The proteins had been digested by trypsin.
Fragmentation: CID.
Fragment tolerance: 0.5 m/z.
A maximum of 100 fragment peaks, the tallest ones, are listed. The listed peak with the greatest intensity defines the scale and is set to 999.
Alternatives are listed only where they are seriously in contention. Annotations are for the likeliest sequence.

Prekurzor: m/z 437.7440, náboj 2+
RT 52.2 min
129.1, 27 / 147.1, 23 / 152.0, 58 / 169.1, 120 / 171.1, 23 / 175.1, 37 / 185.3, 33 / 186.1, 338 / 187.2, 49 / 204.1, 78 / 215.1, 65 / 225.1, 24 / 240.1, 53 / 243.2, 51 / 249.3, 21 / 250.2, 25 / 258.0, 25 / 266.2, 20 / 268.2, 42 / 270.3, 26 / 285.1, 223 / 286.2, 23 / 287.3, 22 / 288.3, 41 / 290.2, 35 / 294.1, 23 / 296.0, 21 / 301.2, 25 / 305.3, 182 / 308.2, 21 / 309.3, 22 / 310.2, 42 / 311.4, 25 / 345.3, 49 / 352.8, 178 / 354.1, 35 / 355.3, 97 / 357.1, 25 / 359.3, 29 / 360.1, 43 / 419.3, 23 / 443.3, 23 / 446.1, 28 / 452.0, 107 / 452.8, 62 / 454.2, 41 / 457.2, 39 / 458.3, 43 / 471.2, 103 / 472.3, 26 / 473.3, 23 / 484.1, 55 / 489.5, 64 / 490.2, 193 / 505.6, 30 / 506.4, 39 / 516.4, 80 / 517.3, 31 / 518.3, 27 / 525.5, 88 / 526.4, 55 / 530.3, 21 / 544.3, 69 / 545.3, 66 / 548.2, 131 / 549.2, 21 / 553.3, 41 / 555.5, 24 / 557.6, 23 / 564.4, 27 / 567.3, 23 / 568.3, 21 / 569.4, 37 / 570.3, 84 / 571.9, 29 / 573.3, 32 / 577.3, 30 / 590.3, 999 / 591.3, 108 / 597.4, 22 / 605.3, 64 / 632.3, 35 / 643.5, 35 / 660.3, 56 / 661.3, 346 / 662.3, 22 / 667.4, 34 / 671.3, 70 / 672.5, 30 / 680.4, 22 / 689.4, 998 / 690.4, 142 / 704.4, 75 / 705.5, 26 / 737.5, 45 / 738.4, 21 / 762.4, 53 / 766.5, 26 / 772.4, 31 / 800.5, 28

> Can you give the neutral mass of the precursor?
The neutral mass is 873.473 Da, from (m/z − 1.00728) × 2.

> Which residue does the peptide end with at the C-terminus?
Lysine, symbol K.

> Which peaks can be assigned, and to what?
- y(5), 590.3
- y(6), 689.4
- b(2), 186.1
- b(3), 285.1
- y(3), 305.3
- y(6) isotope, 690.4
- b(2)-NH3, 169.1
- y(5) isotope, 591.3
- b(4), 471.2
- b(5), 570.3
- y(2), 204.1
- b(3)-NH3, 268.2
- b(4)-NH3, 454.2
- y(7)-NH3, 800.5
- y(1)-H2O, 129.1
- b(4) isotope, 472.3
- y(1), 147.1

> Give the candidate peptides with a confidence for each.
- GQVWVTGK (99%)